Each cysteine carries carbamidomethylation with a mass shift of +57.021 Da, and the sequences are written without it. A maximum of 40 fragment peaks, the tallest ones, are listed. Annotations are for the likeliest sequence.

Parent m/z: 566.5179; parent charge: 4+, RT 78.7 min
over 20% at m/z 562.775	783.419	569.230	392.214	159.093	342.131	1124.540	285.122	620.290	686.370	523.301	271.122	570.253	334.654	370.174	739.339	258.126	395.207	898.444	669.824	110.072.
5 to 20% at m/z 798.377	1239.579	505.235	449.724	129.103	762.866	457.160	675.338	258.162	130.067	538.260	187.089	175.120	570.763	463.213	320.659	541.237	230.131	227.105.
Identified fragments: [(110.072, "imm(H)"), (159.093, "imm(W)"), (175.120, "y1+"), (227.105, "PE internal"), (230.131, "AW-CO internal"), (258.126, "AW internal"), (285.122, "b4++"), (334.654, "b5++"), (342.131, "DPE internal"), (370.174, "b6++"), (392.214, "y6++"), (395.207, "y3+"), (449.724, "y7++"), (457.160, "DPED internal"), (463.213, "b7++"), (505.235, "y8-H2O++"), (523.301, "y4+"), (541.237, "a4+"), (562.775, "y9++"), (569.230, "b4+"), (570.253, "b9++"), (620.290, "y10++"), (669.824, "y11++"), (675.338, "b6-CH4SO+"), (686.370, "y5+"), (739.339, "b6+"), (762.866, "y12++"), (783.419, "y6+"), (798.377, "y13++"), (898.444, "y7+"), (1124.540, "y9+"), (1239.579, "y10+")]
Ranked matches:
- HM(+15.99)FHVAWVDPEDPYKGYR, 0.99
Modifications: oxidation on M2; Taxon: Homo sapiens; Stretches of unproven order: H1-H4, P10-E11, G16-Y17

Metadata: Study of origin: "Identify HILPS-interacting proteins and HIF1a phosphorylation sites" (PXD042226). Sample species: Homo sapiens. The sample: material: RNA pull-down eluate; treatment: bait: biotinylated antisense HILPS RNA (control). Peptides were produced with trypsin as the protease. The measurements used Q Exactive as the mass spectrometer and HCD for fragmentation.